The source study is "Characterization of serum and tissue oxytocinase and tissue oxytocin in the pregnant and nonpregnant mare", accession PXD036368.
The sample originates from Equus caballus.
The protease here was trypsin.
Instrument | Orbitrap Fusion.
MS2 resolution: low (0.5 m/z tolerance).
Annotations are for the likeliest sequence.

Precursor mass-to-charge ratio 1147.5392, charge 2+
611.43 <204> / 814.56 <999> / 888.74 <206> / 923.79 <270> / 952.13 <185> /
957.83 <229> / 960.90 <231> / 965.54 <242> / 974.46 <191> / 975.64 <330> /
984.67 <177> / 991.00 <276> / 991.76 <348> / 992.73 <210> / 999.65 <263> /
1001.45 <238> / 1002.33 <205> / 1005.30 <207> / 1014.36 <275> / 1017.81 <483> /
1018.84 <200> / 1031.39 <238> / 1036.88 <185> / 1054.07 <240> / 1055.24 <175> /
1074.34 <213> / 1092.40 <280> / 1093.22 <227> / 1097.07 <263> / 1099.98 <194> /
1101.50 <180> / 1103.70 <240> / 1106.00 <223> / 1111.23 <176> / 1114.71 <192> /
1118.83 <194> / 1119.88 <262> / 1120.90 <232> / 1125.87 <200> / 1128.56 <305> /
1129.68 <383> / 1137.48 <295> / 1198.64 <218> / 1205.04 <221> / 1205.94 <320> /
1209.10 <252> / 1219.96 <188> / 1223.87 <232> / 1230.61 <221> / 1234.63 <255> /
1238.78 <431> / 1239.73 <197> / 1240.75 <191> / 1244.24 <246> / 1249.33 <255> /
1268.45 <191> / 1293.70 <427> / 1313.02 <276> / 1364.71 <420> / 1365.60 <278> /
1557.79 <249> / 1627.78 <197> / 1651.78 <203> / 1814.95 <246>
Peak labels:
y5: 611.43
b8-NH3: 814.56
y8: 974.46
b10-NH3: 984.67
b10: 1001.45
y20++: 1074.34
y9: 1137.48
y11: 1293.70
y12: 1364.71
y12 isotope: 1365.60
y15: 1651.78
Matches:
  FPGNQVTSVAGVYFTDTYGDR (confidence 0.90)
Elemental formula: C103H148N26O34
Error: -0.6 ppm
Matched intensity: 22%
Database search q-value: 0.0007
Measured neutral mass: 2293.064 Da
Residues whose order the peaks leave open: P2-V6, T7-V9, G11-V12, F14-D16, T17-R21